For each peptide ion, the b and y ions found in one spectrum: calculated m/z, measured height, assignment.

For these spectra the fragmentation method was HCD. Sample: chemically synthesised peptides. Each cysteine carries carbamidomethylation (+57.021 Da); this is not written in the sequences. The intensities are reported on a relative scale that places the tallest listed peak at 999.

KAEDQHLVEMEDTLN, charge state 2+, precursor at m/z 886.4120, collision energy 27
133.0608 131 y1+
246.1448 202 y2+
444.2089 183 b4+
525.7643 110 b9++
591.2846 122 b10++
655.8059 287 b11++
709.3264 150 b6+
713.3194 699 b12++
722.3026 78 y6+
763.8432 999 b13++
820.3853 774 b14++
822.4105 267 b7+
851.3452 81 y7+
921.4789 495 b8+
1050.5215 231 b9+
1181.5619 134 b10+
1200.5565 76 y10+

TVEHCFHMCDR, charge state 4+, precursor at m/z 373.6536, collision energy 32
175.1190 469 y1+
201.1234 286 b2+
290.1459 92 y2+
291.1122 29 y4++
359.6416 368 y5++
388.1495 392 y8+++
433.1758 104 y6++
450.1765 603 y3+
464.1865 18 y10+++
513.1912 344 y7++
581.2170 999 y4+
581.7206 236 y8++
646.2419 46 y9++
718.2759 412 y5+
865.3444 244 y6+
1025.3750 207 y7+

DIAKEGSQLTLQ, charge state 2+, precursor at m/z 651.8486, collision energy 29
147.0764 999 y1+
229.1183 503 b2+
260.1605 639 y2+
300.1554 123 b3+
361.2082 97 y3+
415.2061 110 b8++
428.2504 58 b4+
471.7482 155 b9++
474.2922 46 y4+
522.2720 470 b10++
557.2930 105 b5+
578.8140 54 b11++
614.3144 78 b6+
701.3464 71 b7+
829.4050 354 b8+
875.4469 14 y8+
942.4891 251 b9+
1003.5419 54 y9+
1043.5367 357 b10+
1074.5790 110 y10+
1156.6208 152 b11+

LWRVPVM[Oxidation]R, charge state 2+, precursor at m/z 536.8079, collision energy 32
175.1190 999 y1+
300.1707 171 b2+
326.7001 113 b5++
456.2718 324 b3+
518.2755 412 y4+
555.3401 248 b4+
617.3439 299 y5+
751.4614 305 b6+
898.4968 238 b7+

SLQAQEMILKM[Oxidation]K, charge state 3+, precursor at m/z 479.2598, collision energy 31
147.1128 217 y1+
201.1234 793 b2+
268.1673 43 y4++
294.1482 511 y2+
324.7093 59 y5++
329.1819 100 b3+
390.2295 128 y6++
400.2191 26 b4+
422.2432 389 y3+
454.7508 127 y7++
518.7801 191 y8++
528.2776 19 b5+
535.3272 599 y4+
554.2986 999 y9++
618.3279 694 y10++
648.4113 337 y5+
657.3203 47 b6+
674.8700 39 y11++
779.4518 320 y6+
908.4944 397 y7+
1036.5530 142 y8+
1107.5901 53 y9+

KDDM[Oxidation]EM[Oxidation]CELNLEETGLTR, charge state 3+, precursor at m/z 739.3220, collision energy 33
175.1190 340 y1+
244.1292 36 b2+
276.1666 184 y2+
318.1207 21 b5++
359.1561 57 b3+
389.2507 80 y3+
391.6384 170 b6++
446.2722 392 y4+
471.6537 39 b7++
506.1915 73 b4+
536.1750 98 b8++
547.3198 590 y5+
635.2341 149 b5+
649.7385 34 b10++
676.3624 864 y6+
706.2805 85 b11++
782.2695 248 b6+
805.4050 999 y7+
918.4891 350 y8+
942.3002 95 b7+
1032.5320 336 y9+
1071.3428 204 b8+
1145.6161 82 y10+
1184.4269 73 b9+
1298.4697 59 b10+

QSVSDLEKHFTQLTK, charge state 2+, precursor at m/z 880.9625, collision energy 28
147.1128 201 y1+
216.0979 117 b2+
248.1605 228 y2+
315.1663 201 b3+
590.3508 194 y5+
737.4192 250 y6+
757.3859 178 b13++
773.4172 459 y13++
807.9097 475 b14++
816.9332 266 y14++
874.4781 999 y7+
1002.5731 202 y8+
1131.6157 246 y9+
1446.7587 241 y12+

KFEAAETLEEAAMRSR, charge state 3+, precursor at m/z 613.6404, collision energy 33
175.1190 263 y1+
262.1510 66 y2+
276.1707 102 b2+
346.1870 108 y6++
389.1925 10 b7++
405.2133 46 b3+
410.7083 124 y7++
418.2521 15 y3+
475.2296 37 y8++
476.2504 28 b4+
510.2558 12 b9++
531.7717 56 y9++
547.2875 26 b5+
549.2926 13 y4+
582.2955 204 y10++
620.3297 26 y5+
646.8168 151 y11++
676.3301 28 b6+
682.3354 300 y12++
691.3668 62 y6+
717.8539 598 y13++
777.3777 25 b7+
782.3752 999 y14++
820.4094 58 y7+
855.9094 988 y15++
949.4520 28 y8+
1019.5044 13 b9+
1062.5360 12 y9+
1163.5837 15 y10+